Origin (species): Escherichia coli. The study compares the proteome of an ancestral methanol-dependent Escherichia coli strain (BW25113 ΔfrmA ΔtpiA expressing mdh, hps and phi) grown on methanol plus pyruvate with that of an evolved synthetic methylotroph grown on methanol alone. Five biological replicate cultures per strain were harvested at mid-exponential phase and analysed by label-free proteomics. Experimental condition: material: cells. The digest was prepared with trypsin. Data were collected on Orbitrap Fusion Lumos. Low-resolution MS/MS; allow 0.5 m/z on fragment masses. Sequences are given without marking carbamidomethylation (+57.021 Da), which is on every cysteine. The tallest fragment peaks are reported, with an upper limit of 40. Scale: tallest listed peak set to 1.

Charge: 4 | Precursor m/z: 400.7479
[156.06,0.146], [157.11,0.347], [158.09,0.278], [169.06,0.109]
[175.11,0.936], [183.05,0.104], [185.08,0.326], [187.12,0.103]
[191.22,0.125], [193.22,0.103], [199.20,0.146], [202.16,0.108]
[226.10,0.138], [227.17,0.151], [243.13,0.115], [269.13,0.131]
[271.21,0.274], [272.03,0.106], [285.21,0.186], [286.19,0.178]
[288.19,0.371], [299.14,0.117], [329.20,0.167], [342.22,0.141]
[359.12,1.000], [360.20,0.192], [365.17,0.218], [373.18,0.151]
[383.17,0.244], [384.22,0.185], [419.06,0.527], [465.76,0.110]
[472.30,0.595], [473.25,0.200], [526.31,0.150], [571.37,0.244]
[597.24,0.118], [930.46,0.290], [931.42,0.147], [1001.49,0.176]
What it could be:
1. KRLQAFEGVVIAIR, secure
PTMs: none
Chemical formula: C73H126N22O18
Calculated mass: 1598.9620 Da
Precursor mass error: +0.3 ppm
Bonds covered: 10 of 13
Protein match: Large ribosomal subunit protein bL19 (rplS, P0A7K8)
Position in protein: 38-51
Precursor neutral mass: 1598.962 Da
Residues whose order the peaks leave open: K1-R2, L3-Q4, E7-G8
Fragment annotation: 157.11 y1-H2O; 175.11 y1; 271.21 y2-NH3; 285.21 b2; 288.19 y2; 299.14 b5 2+; 342.22 y3-NH3; 359.12 y3; 360.20 y3 13C; 373.18 b6 2+; 465.76 b8 2+; 472.30 y4; 473.25 y4 13C; 526.31 b4; 571.37 y5; 597.24 b5; 930.46 b8; 931.42 b8 13C